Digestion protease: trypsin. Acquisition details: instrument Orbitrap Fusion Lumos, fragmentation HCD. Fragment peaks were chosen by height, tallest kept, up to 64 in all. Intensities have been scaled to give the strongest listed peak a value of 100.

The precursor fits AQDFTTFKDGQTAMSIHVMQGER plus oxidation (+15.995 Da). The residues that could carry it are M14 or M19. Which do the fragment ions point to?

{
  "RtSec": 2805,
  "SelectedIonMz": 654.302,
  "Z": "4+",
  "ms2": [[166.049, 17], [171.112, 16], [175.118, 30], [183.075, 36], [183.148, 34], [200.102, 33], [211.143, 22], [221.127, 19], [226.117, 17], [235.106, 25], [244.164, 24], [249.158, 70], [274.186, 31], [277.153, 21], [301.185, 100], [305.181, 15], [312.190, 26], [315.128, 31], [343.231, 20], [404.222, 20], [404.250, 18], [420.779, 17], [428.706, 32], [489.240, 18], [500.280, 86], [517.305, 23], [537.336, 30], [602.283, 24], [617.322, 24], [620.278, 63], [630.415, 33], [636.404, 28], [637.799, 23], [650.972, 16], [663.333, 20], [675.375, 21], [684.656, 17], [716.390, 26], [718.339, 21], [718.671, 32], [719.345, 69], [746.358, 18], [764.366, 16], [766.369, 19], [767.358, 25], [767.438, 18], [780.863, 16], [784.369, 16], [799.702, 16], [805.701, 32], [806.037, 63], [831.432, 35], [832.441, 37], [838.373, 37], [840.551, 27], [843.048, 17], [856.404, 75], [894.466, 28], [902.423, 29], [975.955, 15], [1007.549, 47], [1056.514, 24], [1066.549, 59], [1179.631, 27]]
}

The site is M14: AQDFTTFKDGQTAM(ox)SIHVMQGER. ion(s): y7(2+) at 428.706, y6 at 719.345 and y7 at 856.404 | fits: M14 | does not fit: M19.

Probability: 99%
Fragment ions: 856.404 = y7, 719.345 = y6, 620.278 = y5, 806.037 = y21(3+)+i, 838.373 = y15(2+), 183.075 = b2-NH3, 200.102 = b2, 805.701 = y21(3+), 428.706 = y7(2+), 718.671 = y19(3+)+i, 315.128 = b3, 175.118 = y1, 902.423 = y16(2+), 767.358 = y20(3+), 602.283 = y10(2+), 1056.514 = y9, 637.799 = y11(2+), 718.339 = y19(3+), 489.240 = y4, 684.656 = y18(3+), 780.863 = y14(2+), 650.972 = y17(3+), 975.955 = y17(2+)